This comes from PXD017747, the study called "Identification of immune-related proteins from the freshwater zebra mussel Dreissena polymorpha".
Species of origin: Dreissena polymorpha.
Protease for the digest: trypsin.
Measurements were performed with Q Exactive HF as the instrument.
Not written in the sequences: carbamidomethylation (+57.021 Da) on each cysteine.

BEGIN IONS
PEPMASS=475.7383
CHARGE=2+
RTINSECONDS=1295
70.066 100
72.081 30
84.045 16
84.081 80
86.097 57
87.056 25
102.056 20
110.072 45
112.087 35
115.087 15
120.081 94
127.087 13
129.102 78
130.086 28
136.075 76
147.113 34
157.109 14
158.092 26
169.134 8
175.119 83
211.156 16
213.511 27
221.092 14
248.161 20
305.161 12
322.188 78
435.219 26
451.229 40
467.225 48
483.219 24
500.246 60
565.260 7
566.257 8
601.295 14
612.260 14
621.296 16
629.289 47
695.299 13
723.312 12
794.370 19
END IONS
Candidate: RVEDEFR, probability 99%
Modified residues: none
Mass error: +0.3 ppm
Backbone bonds with an ion: 6 of 6
From protein: V-type proton ATPase subunit C (DPMN_015319, A0A9D4S624)
Precursor neutral mass: 949.462 Da
Assignments: 175.119 y1 +R | 322.188 y2 +F | 451.229 y3 +E | 566.257 y4 +D | 695.299 y5 +E | 794.370 y6 +V | 500.246 b4 | 629.289 b5 +E | 157.109 y1-H2O | 158.092 y1-NH3 | 305.161 y2-NH3 | 483.219 b4-NH3 | 612.260 b5-NH3 | 601.295 a5 | 467.225 prec-NH3++ | 72.081 V immonium | 84.045 E-H2O immonium | 102.056 E immonium | 112.087 R-NH3 immonium | 120.081 F immonium